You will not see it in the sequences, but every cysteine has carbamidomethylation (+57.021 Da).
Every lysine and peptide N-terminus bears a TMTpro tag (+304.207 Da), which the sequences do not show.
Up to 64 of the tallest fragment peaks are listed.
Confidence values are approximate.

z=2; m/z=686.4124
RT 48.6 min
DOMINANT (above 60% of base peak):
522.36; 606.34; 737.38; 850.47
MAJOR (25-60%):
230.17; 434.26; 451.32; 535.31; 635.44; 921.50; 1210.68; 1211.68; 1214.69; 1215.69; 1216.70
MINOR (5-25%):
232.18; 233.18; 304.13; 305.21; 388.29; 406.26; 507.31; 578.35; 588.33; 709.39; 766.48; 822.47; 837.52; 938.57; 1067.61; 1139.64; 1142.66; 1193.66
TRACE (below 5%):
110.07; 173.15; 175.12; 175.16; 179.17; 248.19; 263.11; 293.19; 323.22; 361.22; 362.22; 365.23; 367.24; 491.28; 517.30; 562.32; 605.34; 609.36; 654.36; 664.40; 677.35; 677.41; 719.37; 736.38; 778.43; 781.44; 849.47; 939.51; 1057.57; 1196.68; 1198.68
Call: ETAMIAK
Probability: 99%
Modified residues: only the fixed ones
Elemental formula: C48[13C]14H108N10[15N]4O17S
Monoisotopic mass: 1370.8089 Da
Precursor mass error: +1.0 ppm
Bond coverage: 6 of 6
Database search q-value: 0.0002
Source protein: Striatin (STRN, O43815)
Species: Homo sapiens
Order taken from the database: none
Peak annotations:
| m/z | ion |
|---|---|
| 737.38 | b4 |
| 522.36 | y2 |
| 850.47 | b5 |
| 606.34 | b3 |
| 451.32 | y1 |
| 434.26 | b1 |
| 921.50 | b6 |
| 635.44 | y3 |
| 535.31 | b2 |
| 305.21 | tag ion |
| 766.48 | y4 |
| 938.57 | y6 |
| 837.52 | y5 |
| 709.39 | a4 |
| 406.26 | a1 |
| 822.47 | a5 |
| 578.35 | a3 |
| 588.33 | b3-H2O |
| 507.31 | a2 |
| 304.13 | int(TAM) |
| 677.41 | p-H2O^2 |
| 517.30 | b2-H2O |
| 719.37 | b4-H2O |

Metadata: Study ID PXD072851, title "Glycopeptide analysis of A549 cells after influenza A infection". Recorded for this sample: organism: Homo sapiens; influenza A virus; strain: A549; material: cells; fraction: F13. The enzyme used for digestion was trypsin. Tandem mass spectra were obtained by HCD.